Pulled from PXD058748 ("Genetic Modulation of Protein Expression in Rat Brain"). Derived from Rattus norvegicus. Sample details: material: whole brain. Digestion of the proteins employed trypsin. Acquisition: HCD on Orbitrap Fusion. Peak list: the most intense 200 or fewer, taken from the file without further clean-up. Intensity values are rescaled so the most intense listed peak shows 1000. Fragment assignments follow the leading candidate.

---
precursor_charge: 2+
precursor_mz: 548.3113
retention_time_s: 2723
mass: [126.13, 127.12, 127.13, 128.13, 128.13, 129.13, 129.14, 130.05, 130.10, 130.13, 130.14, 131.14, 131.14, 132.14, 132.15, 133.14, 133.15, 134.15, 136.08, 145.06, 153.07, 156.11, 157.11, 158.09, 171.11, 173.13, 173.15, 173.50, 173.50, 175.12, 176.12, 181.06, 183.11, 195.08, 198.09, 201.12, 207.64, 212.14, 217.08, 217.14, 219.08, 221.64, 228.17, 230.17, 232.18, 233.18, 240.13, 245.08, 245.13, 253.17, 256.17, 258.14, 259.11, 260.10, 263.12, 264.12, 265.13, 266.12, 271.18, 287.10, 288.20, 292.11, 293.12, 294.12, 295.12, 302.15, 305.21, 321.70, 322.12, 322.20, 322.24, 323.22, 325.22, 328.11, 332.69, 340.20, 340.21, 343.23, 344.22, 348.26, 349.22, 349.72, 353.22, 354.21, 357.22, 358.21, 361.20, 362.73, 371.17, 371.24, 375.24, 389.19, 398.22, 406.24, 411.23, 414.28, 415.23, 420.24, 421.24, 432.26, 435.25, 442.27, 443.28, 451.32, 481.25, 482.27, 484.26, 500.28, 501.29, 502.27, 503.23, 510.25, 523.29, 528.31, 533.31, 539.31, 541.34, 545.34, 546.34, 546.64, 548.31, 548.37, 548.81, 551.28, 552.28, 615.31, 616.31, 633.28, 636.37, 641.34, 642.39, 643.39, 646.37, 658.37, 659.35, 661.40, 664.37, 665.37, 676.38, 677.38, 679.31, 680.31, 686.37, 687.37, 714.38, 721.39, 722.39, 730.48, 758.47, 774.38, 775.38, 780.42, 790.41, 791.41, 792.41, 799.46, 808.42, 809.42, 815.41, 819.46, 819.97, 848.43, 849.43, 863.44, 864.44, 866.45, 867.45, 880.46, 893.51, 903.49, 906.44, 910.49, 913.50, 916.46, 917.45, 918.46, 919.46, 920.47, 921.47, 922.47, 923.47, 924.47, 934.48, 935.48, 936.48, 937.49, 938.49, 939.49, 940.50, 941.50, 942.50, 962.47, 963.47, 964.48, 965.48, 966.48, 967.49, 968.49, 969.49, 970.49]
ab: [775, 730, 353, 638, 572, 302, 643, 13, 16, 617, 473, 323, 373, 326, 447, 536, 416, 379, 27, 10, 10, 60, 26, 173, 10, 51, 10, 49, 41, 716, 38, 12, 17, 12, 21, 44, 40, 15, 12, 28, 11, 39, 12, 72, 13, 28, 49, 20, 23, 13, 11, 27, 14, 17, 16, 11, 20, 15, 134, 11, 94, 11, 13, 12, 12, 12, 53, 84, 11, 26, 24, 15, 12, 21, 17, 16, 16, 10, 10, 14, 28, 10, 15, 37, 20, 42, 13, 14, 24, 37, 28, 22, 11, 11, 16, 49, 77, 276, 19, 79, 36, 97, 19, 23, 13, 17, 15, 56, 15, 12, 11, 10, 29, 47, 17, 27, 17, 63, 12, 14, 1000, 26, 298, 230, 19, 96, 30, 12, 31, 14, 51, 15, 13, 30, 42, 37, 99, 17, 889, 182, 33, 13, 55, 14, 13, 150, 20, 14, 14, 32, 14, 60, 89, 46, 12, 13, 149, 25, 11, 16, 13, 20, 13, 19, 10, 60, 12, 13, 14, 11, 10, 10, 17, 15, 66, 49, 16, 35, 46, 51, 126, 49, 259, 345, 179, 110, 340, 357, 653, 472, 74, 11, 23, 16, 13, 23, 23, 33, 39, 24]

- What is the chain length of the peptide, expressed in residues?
  7 amino acid residues.

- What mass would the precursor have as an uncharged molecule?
  The calculation (m/z − 1.00728) × 2 returns 1094.608 Da.

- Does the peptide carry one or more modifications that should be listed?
  Yes. Modification(s): a TMTpro tag on the N-terminus.

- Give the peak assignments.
  y1 +R = 175.12, y2 +L = 288.20, y3 +S = 375.24, y4 +G = 432.26, y5 +L = 545.34, y6 +M = 676.38, b1 +[TMTpro]-D = 420.24, b2 +M = 551.28, b3 +L = 664.37, b4 +G = 721.39, b5 +S = 808.42, y1-H2O = 157.11, y1-NH3 = 158.09, y2-NH3 = 271.18, y3-H2O = 357.22, y3-NH3 = 358.21, y4-NH3 = 415.23, y5-NH3 = 528.31, y6-H2O = 658.37, y6-NH3 = 659.35, b5-H2O = 790.41, b6-H2O = 903.49, a2 = 523.29, a3 = 636.37, a5 = 780.42, p-H2O 2+ = 539.31, p 2+ = 548.31, int(GS) = 145.06, int(LG) = 171.11, int(SL-CO) = 173.13, int(SL-H2O) = 183.11, int(SL) = 201.12, int(ML-CO) = 217.14, int(LGS-H2O) = 240.13, int(ML) = 245.13, int(LGS) = 258.14, int(MLG) = 302.15, int(MLGS) = 389.19, cleaved tag = 305.21, reporter = 126.13, reporter = 127.12, reporter = 127.13, reporter = 128.13, reporter = 128.13, reporter = 129.13, reporter = 129.14, reporter = 130.13, reporter = 130.14, reporter = 131.14, reporter = 131.14, reporter = 132.14, reporter = 132.15, reporter = 133.14, reporter = 133.15, reporter = 134.15, y1 13C = 176.12, b1 13C = 421.24, y5 13C = 546.34, p 2+ 13C = 548.81, b2 13C = 552.28, b3 13C = 665.37, y6 13C = 677.38, b4 13C = 722.39, b5-H2O 13C = 791.41, b5-H2O 13C2 = 792.41, b5 13C = 809.42

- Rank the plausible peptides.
  #1 [TMTpro]-DMLGSLR: 99%

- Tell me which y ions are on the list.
  y1, y2, y3, y4, y5 and y6.

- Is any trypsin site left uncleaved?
  No.

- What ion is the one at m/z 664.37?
  Peak at m/z 664.37, assigned b3: the first 3 residues (DML), charge 1+.